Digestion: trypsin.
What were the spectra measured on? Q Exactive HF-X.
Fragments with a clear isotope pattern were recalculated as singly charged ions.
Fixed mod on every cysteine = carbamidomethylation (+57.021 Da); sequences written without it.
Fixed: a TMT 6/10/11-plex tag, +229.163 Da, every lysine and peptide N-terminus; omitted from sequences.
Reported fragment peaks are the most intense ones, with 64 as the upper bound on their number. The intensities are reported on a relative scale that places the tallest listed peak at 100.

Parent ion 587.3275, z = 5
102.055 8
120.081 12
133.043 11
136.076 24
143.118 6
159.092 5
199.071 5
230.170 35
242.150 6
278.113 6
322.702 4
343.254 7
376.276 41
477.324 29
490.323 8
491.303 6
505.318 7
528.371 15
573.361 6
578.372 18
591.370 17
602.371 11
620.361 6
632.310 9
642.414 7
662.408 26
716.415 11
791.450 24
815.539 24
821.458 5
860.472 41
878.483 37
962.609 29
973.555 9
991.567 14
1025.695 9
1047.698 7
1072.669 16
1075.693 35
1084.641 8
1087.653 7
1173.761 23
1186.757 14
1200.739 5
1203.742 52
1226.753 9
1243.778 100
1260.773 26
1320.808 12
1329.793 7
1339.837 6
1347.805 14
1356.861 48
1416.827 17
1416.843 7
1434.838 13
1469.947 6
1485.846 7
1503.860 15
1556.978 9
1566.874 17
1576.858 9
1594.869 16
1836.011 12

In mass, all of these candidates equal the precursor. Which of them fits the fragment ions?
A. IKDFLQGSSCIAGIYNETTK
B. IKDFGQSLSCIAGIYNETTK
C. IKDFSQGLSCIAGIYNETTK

A, which is IKDFLQGSSCIAGIYNETTK. In terms of matched b and y ions, the counts are 14 for A, 11 for B and 11 for C.

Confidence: high, 99%
Matched peaks:
102.055  immonium E
120.081  immonium F
133.043  immonium C(cam)
136.076  immonium Y
230.170  intact tag
242.150  IAG internal
343.254  b1
376.276  y1
477.324  y2
578.372  y3
620.361  KDF internal
815.539  b3
821.458  y5
962.609  b4
1047.698  a5
1075.693  b5
1203.742  b6
1260.773  b7
1329.793  b8-H2O
1347.805  b8
1416.827  b9-H2O
1434.838  b9
1566.874  a10
1576.858  b10-H2O
1594.869  b10
1836.011  b13